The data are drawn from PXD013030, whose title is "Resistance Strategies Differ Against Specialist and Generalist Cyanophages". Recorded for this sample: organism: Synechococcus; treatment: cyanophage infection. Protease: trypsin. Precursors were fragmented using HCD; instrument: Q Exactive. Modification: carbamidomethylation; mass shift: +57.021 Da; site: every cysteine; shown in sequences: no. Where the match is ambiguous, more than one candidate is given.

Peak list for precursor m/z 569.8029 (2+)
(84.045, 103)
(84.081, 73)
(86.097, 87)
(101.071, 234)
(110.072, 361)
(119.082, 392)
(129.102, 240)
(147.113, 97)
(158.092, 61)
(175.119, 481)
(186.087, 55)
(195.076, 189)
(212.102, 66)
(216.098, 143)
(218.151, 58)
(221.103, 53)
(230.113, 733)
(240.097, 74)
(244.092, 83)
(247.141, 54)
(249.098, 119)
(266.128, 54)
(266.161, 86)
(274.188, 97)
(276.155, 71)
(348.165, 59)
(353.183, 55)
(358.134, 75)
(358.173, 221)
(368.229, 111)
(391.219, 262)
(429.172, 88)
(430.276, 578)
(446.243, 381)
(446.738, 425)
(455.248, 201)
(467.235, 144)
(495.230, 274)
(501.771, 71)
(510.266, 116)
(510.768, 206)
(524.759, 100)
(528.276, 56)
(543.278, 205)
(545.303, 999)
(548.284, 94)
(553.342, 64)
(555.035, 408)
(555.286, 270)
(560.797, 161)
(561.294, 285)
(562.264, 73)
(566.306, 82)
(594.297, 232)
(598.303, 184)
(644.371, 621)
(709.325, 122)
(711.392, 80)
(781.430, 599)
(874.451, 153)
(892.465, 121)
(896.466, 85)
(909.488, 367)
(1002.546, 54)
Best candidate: TQQHVN(deam)GVVR (confidence 99%)
Modifications: deamidation on N6
Elemental formula: C47H79N17O16
Calculated mass: 1137.5891 Da
Mass error: +1.9 ppm
Backbone bonds with an ion: 7 of 9
Ion assignments:
imm. Q-NH3	84.045
imm. Q	101.071
imm. H	110.072
y1-NH3	158.092
y1	175.119
b2-H2O	212.102
b2	230.113
y2	274.188
b3	358.173
y7^2	391.219
y4	430.276
y8-NH3^2	446.738
y8^2	455.248
a4	467.235
b4	495.230
y9-NH3^2	510.768
y5-NH3	528.276
y5	545.303
precursor-H2O^2	560.797
a5	566.306
b5	594.297
y6	644.371
b6	709.325
y7	781.430
y8-NH3	892.465
y8	909.488